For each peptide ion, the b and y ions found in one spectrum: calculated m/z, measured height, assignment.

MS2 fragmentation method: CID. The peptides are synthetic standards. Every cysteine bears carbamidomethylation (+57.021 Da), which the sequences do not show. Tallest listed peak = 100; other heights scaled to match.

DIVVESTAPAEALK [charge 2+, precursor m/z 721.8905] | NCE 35
<peaks>
229.1183  8 <b(2)>
260.1969  2 <y(2)>
328.1867  25 <b(3)>
331.2340  5 <y(3)>
350.2054  1 <y(7) 2+>
427.2551  18 <b(4)>
444.2453  1 <y(9) 2+>
460.2766  2 <y(4)>
508.7666  1 <y(10) 2+>
531.3137  2 <y(5)>
556.2977  24 <b(5)>
558.3008  4 <y(11) 2+>
607.8350  15 <y(12) 2+>
628.3665  100 <y(6)>
643.3297  19 <b(6)>
664.3770  2 <y(13) 2+>
699.4036  76 <y(7)>
744.3774  12 <b(7)>
800.4512  26 <y(8)>
815.4146  35 <b(8)>
887.4833  42 <y(9)>
912.4673  1 <b(9)>
983.5044  1 <b(10)>
1016.5259  41 <y(10)>
1112.5470  5 <b(11)>
1115.5942  26 <y(11)>
1183.5841  4 <b(12)>
1214.6627  4 <y(12)>
1296.6682  11 <b(13)>
</peaks>

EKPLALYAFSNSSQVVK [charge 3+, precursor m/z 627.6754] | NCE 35
<peaks>
178.1024  1 <b(3) 2+>
237.1577  1 <y(4) 2+>
246.1812  6 <y(2)>
258.1448  1 <b(2)>
270.1630  1 <b(5) 2+>
324.1898  1 <y(6) 2+>
326.7050  1 <b(6) 2+>
345.2496  7 <y(3)>
355.1976  1 <b(3)>
381.2112  2 <y(7) 2+>
408.2367  2 <b(7) 2+>
424.7273  5 <y(8) 2+>
443.7553  9 <b(8) 2+>
468.2816  1 <b(4)>
473.3082  7 <y(4)>
498.2614  11 <y(9) 2+>
517.2895  9 <b(9) 2+>
533.7800  4 <y(10) 2+>
539.3188  3 <b(5)>
560.3402  17 <y(5)>
560.8055  17 <b(10) 2+>
647.3723  12 <y(6)>
652.4028  8 <b(6)>
661.3430  8 <b(12) 2+>
671.8537  2 <y(12) 2+>
704.8590  4 <b(13) 2+>
707.3723  1 <y(13) 2+>
761.4152  15 <y(7)>
763.9143  1 <y(14) 2+>
768.8883  11 <b(14) 2+>
812.4407  7 <y(15) 2+>
815.4662  4 <b(7)>
818.4225  19 <b(15) 2+>
848.4472  24 <y(8)>
867.9567  100 <b(16) 2+>
886.5033  11 <b(8)>
995.5156  10 <y(9)>
1033.5717  2 <b(9)>
1066.5527  2 <y(10)>
1120.6038  1 <b(10)>
1229.6161  1 <y(11)>
1234.6466  1 <b(11)>
1408.7107  1 <b(13)>
1526.8213  1 <y(14)>
</peaks>

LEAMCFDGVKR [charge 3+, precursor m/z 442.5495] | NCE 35
<peaks>
152.1106  1 <y(2) 2+>
175.1190  1 <y(1)>
230.1555  1 <y(4) 2+>
243.1339  11 <b(2)>
303.2139  1 <y(2)>
314.1711  2 <b(3)>
361.2032  1 <y(6) 2+>
402.2823  1 <y(3)>
459.3038  1 <y(4)>
506.7388  5 <y(8) 2+>
542.2573  100 <y(9) 2+>
574.3307  1 <y(5)>
576.2648  1 <b(10) 2+>
605.2422  1 <b(5)>
606.7786  14 <y(10) 2+>
721.3992  1 <y(6)>
752.3106  1 <b(6)>
867.3375  1 <b(7)>
881.4298  1 <y(7)>
924.3590  1 <b(8)>
</peaks>